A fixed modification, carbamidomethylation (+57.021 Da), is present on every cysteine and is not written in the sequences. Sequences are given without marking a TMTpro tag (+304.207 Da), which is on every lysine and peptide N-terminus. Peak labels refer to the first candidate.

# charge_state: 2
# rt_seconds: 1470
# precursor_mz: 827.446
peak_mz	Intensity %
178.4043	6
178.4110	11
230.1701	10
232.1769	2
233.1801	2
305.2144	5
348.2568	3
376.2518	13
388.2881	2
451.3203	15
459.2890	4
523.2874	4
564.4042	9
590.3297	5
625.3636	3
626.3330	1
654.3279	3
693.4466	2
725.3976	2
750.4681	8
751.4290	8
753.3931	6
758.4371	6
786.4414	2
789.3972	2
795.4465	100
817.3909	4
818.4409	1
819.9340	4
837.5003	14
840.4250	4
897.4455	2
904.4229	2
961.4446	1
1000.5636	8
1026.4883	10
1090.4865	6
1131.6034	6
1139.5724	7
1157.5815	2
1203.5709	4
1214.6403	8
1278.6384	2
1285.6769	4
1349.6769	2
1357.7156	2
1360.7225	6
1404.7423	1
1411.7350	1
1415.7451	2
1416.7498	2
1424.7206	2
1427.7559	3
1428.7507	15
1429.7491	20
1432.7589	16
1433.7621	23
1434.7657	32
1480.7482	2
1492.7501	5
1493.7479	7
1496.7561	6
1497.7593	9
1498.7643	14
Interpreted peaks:
y1 451.3203
y2 564.4042
y3 693.4466
y4 750.4681
y5 837.5003
y6 1000.5636
y7 1131.6034
y8 1278.6384
b1 376.2518
b2 523.2874
b3 654.3279
b4 817.3909
b5 904.4229
b6 961.4446
b7 1090.4865
b8 1203.5709
y8-CH4SO 1214.6403
b2-CH4SO 459.2890
b3-CH4SO 590.3297
b4-CH4SO 753.3931
b5-CH4SO 840.4250
b6-CH4SO 897.4455
b7-CH4SO 1026.4883
b8-CH4SO 1139.5724
a1 348.2568
a3 626.3330
a4 789.3972
p-CH4SO++ 795.4465
p-H2O++ 818.4409
cleaved tag 305.2144
Best match: AM(ox)MYSGELK
Posterior probability: 99%
Runners-up: -
Modified residues: oxidation on M2; Molecular formula: C60[13C]14H122N12[15N]4O21S2; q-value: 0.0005; Protein match: Inosine-5'-monophosphate dehydrogenase 2 (IMPDH2, P12268); Protein's organism: Homo sapiens; Residues the ladder does not order: none

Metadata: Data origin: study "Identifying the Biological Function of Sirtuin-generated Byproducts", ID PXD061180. The sample is from Homo sapiens. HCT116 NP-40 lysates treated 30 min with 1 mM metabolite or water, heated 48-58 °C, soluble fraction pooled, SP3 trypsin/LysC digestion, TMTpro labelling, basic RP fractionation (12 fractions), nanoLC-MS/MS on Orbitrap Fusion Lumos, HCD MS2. Experimental condition: strain: HCT116; material: cell lysate; extract: soluble fraction after 48-58 °C heat gradient; multiplexed treatments: water control, O-acetyl-ADP-ribose, ADP-ribose, nicotinamide, NAD, AMP (1 mM each). Digestion was done with trypsin. Measured on Orbitrap Fusion Lumos (HCD).